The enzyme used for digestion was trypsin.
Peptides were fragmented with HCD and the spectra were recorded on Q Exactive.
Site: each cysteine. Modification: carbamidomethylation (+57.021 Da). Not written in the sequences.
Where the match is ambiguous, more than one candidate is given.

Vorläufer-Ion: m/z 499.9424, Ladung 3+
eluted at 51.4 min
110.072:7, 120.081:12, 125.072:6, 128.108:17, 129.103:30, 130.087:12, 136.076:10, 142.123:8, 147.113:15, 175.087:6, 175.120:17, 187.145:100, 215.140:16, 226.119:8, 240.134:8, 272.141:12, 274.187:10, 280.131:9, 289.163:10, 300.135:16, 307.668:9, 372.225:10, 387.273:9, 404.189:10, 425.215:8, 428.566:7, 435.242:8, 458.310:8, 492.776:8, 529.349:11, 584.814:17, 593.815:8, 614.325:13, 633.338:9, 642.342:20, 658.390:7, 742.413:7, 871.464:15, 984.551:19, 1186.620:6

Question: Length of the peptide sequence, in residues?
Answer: 12 residues long.

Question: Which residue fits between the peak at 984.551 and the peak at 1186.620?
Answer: The observed gap, 202.069, agrees with the residue mass of tryptophan (W) with oxidation, 202.074.

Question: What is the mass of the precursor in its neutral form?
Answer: First m/z − 1.00728, then × 3: 1496.805 Da.

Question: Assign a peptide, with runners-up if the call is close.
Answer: TIPW(ox)LEDRVPQK
Confidence: fairly high

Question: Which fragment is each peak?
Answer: y1-18 = 129.103 | y1-17 = 130.087 | y1 = 147.113 | a2 = 187.145 | b2 = 215.140 | int PQ = 226.119 | int PW(ox)-28 = 272.141 | int PW(ox) = 300.135 | y3 = 372.225 | y10(3+) = 428.566 | y8(2+) = 492.776 | y9-18(2+) = 584.814 | y9(2+) = 593.815 | y10-18(2+) = 633.338 | y10(2+) = 642.342 | y6 = 742.413 | y7 = 871.464 | y8 = 984.551 | y9 = 1186.620